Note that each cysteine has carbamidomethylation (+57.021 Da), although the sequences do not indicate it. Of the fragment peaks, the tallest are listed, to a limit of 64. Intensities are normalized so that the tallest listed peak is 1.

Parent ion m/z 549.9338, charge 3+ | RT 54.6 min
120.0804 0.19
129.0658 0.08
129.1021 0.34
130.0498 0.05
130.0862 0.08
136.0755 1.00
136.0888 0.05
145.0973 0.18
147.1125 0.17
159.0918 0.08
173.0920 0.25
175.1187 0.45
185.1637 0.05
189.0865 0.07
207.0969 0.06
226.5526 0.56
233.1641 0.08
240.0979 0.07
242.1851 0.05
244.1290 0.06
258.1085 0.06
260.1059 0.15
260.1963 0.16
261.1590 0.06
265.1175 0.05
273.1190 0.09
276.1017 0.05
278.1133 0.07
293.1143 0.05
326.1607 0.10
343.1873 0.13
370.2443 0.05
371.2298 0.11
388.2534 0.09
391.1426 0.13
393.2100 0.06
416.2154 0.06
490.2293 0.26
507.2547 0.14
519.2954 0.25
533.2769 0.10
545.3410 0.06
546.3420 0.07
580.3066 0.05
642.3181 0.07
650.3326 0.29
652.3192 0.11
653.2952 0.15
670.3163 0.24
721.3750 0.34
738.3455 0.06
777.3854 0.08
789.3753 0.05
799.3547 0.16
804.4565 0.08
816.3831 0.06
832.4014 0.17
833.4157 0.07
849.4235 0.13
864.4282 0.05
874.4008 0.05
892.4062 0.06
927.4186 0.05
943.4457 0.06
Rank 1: KTYNYEQAMMQLK
Match probability: 0.99
Next best: n/a
Modifications: none
Chemical formula: C72H114N18O22S2
Share of listed intensity explained: 57%
Bonds covered: 10 of 12
Protein match: Methylthioribose-1-phosphate isomerase (mtnA, H9U9M0)
Species: Fervidobacterium pennivorans
Measured neutral mass: 1646.780 Da
Order not shown by the fragments: K1-Y3
Peak labels:
mz,ion
129.1021,y1-H2O
130.0862,y1-NH3
136.0755,imm(Y)
147.1125,y1
240.0979,int(EQ-H2O)
242.1851,y2-H2O
258.1085,int(EQ)
260.1059,int(MQ)
260.1963,y2
265.1175,int(TY)
278.1133,int(YN)
293.1143,int(YE)
370.2443,y3-H2O
371.2298,y3-NH3
388.2534,y3
391.1426,int(MMQ)
393.2100,b3
490.2293,b4-NH3
507.2547,b4
519.2954,y4
642.3181,a5
650.3326,y5
653.2952,b5-NH3
670.3163,b5
721.3750,y6
799.3547,b6
832.4014,y7-NH3
849.4235,y7
927.4186,b7

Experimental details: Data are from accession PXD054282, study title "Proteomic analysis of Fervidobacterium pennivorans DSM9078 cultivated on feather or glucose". This sample is of Fervidobacterium pennivorans DSM 9078 origin. Conditions of this sample: strain: DSM 9078; genome: CP003260. The peptides come from proteins digested with trypsin. MS instrument: Orbitrap Exploris 480.